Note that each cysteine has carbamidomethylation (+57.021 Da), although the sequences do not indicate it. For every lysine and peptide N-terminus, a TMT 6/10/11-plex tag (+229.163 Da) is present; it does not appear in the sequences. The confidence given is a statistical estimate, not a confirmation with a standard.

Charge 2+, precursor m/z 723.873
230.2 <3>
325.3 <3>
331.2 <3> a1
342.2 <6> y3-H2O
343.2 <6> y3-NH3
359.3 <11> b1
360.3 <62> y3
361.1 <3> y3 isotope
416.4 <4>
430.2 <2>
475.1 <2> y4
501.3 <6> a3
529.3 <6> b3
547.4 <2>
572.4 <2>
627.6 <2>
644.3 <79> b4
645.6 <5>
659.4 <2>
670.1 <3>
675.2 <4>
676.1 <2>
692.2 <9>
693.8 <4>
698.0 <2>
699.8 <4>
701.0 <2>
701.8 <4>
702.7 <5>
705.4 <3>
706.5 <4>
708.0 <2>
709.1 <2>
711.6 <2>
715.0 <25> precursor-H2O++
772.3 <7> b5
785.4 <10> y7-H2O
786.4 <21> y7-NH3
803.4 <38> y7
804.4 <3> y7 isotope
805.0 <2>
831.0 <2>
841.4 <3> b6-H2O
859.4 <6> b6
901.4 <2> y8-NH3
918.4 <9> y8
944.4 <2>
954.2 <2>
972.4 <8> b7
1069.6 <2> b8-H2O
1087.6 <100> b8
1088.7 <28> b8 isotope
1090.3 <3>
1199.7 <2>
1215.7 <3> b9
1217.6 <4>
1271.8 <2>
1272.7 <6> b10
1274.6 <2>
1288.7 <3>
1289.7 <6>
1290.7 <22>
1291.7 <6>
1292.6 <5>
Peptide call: EGLDQSLDQGR (confident, 99%)
Modifications: only the fixed ones
Molecular formula: C56[13C]4H100N17[15N]O23
Intensity explained: 76%
Observed mass: 1445.731 Da

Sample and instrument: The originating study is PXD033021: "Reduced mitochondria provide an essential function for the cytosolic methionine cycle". Taxonomy: Paratrimastix pyriformis. The sample: material: cells; tmt channels: differential centrifugation subcellular fractions (LOPIT). The peptides result from digestion with trypsin. MS/MS on Orbitrap Fusion, fragmentation by CID. Expect fragment mass errors of up to 0.5 m/z.